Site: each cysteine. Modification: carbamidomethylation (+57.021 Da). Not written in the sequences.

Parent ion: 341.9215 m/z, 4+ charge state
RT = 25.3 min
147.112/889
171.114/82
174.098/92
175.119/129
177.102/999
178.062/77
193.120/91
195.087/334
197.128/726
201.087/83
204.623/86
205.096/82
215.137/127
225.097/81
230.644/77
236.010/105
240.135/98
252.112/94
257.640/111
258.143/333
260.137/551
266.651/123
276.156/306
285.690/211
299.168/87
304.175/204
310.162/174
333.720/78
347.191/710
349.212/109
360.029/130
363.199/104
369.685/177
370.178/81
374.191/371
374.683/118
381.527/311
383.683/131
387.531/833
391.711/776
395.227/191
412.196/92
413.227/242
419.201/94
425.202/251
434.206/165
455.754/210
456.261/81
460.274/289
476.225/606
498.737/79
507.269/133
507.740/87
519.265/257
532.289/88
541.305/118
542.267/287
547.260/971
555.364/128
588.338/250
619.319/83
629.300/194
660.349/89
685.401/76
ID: AFGRGGAESHTFK (0.90)
Modifications: none
Chemical formula: C60H89N19O18
Theoretical neutral mass: 1363.6633 Da
Matched intensity: 12%
Bond coverage: 5 of 12
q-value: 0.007
Protein match: Cysteine-rich protein 1 (LOC100774651, G3ILM1)
Location: 65-77
Species: Cricetulus griseus
Order not fixed by the main ion series: A1-A7, T11-F12
Interpreted peaks:
147.112 y(1)
257.640 y(4)-H2O^2
266.651 y(4)^2
310.162 y(5)^2
374.683 y(6)^2
395.227 y(3)
532.289 y(4)
619.319 y(5)

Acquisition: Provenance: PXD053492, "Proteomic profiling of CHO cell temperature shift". The biological source of the sample is Cricetulus griseus. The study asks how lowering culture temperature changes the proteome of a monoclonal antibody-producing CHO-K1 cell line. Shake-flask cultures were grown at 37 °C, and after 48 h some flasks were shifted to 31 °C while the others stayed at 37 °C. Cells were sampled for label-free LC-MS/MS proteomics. Recorded for this sample: strain: CHO-K1 (monoclonal antibody producing); material: cells; medium: SFM-II; treatment: temperature shift to 31 °C. The sample was digested using trypsin. Peptides were fragmented with HCD and the spectra were recorded on Orbitrap Eclipse.